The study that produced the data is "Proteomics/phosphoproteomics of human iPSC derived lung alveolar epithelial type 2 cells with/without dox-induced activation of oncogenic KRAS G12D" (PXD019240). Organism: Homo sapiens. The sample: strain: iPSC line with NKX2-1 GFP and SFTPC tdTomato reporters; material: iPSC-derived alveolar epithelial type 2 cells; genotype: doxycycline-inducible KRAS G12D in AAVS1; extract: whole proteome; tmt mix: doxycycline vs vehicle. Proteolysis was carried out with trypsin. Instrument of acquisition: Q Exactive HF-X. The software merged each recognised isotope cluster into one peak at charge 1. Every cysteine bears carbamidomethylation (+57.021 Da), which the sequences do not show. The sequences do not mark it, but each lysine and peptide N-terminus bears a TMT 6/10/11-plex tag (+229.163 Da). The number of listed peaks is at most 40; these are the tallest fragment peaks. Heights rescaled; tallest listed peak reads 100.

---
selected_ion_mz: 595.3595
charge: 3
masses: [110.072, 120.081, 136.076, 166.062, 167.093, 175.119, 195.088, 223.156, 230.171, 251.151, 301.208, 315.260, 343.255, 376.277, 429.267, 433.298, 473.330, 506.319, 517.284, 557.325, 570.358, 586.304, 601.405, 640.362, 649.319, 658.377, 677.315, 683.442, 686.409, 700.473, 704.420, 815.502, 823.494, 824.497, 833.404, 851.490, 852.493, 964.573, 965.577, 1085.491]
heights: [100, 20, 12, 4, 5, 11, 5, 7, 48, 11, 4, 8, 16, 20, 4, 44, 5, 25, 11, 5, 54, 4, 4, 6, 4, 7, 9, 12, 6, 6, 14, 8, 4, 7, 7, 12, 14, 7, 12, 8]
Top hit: IYPTFLHLHGK, probability 0.99
Precursor error: +0.9 ppm; Bonds covered: 9 of 10; Protein: FACT complex subunit SSRP1 (SSRP1, Q08945); Residues: 218-228; Taxon: Homo sapiens; Residues whose order the peaks leave open: P3-T4
Peaks accounted for: immonium H 110.072, immonium F 120.081, immonium Y 136.076, internal HG-28 167.093, internal HG 195.088, internal LH-28 223.156, intact tag 230.171, internal LH 251.151, a1 315.260, b1 343.255, y1 376.277, y2 433.298, b2 506.319, y3 570.358, y4 683.442, b4-18 686.409, b4 704.420, a5 823.494, b5 851.490, b6 964.573